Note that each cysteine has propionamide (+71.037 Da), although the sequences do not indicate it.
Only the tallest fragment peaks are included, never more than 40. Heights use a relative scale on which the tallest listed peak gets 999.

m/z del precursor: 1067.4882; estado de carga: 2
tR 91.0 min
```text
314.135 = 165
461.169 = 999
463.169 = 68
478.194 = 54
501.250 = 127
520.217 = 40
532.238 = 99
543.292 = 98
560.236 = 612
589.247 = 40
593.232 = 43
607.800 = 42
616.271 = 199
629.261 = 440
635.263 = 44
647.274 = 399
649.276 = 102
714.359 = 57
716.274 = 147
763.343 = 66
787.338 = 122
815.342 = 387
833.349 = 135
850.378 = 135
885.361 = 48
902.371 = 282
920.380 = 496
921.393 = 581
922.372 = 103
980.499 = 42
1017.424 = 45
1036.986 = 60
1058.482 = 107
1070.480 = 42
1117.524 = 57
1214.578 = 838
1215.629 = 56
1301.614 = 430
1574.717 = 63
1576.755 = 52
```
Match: [Formyl]-DSVMVSWSPPVASFDYYR
Est. probability: 0.80
Runners-up: -
Observed mass: 2132.962 Da
Peaks accounted for: 461.169: b4+, 1214.578: y10+, 560.236: b5+, 921.393: y7+, 920.380: b8+, 629.261: b6-H2O+, 1301.614: y11+, 647.274: b6+, 815.342: b7-H2O+, 902.371: b8-H2O+, 616.271: y4+, 833.349: b7+, 850.378: y6+, 501.250: y3+, 1058.482: precursor-H2O++, 763.343: y5+, 1574.717: y13+, 1117.524: y9+, 1017.424: b9+, 607.800: y10++

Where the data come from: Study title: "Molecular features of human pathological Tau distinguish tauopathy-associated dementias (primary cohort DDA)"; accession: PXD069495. Taxon: Homo sapiens. Experimental condition: material: cerebral cortex; clinical group: chronic traumatic encephalopathy; extract: sarkosyl-insoluble fraction. Protease used: trypsin. Spectrometer: timsTOF Pro.